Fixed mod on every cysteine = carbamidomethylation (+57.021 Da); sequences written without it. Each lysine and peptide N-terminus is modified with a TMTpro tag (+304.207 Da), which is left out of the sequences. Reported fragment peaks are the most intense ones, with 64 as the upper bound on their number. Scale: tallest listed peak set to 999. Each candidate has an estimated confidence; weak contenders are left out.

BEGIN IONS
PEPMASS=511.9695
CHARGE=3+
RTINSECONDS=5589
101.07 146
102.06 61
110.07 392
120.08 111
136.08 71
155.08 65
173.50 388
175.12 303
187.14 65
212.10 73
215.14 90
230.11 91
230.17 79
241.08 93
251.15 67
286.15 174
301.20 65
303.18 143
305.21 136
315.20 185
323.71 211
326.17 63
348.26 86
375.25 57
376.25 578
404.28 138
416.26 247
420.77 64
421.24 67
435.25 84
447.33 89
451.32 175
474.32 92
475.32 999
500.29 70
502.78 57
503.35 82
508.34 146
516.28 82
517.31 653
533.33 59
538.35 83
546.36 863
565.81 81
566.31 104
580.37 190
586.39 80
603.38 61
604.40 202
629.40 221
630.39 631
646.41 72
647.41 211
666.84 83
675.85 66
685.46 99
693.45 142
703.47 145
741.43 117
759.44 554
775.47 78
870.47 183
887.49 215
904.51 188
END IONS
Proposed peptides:
#1 AVATQELTLQR: 99%
Modified residues: only the fixed ones
Chemical formula: C60[13C]7H117N17[15N]2O21
Calculated mass: 1532.8847 Da
Matched intensity: 64%
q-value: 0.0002
Observed mass: 1532.887 Da
Order not shown by the fragments: none
Marked peaks:
101.07,imm. Q
102.06,imm. E
175.12,y1
187.14,int(LT-28)
212.10,int(TQ-18)
215.14,int(LT)
230.11,int(TQ)
286.15,y2-17
303.18,y2
305.21,tag ion
348.26,a1
376.25,b1
416.26,y3
435.25,y7-18(2+)
447.33,a2
475.32,b2
500.29,y4-17
517.31,y4
546.36,b3
629.40,b4-18
630.39,y5
647.41,b4
741.43,y6-18
759.44,y6
775.47,b5
870.47,y7-17
887.49,y7
904.51,b6

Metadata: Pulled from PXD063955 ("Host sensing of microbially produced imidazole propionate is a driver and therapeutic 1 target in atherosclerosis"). The sample material stems from Mus musculus. Enzymatic digestion was performed using trypsin. Instrument: Orbitrap Fusion, HCD.